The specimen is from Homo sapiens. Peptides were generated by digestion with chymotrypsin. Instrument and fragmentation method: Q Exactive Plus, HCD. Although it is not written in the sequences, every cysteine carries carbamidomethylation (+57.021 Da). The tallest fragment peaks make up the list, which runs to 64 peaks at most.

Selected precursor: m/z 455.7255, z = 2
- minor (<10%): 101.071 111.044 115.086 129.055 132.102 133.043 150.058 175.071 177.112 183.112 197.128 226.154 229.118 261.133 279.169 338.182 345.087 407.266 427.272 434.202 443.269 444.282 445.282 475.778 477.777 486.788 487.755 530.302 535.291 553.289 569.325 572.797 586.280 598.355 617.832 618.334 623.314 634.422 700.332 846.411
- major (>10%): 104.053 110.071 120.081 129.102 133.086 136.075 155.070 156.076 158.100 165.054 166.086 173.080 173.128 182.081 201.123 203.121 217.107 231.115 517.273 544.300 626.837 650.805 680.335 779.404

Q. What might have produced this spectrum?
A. MVGGLDRY - 0.99

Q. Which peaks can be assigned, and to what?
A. 104.053 (M immonium), 136.075 (Y immonium), 182.081 (y1), 203.121 (a2), 231.115 (b2), 338.182 (y2), 623.314 (y5), 680.335 (y6), 779.404 (y7)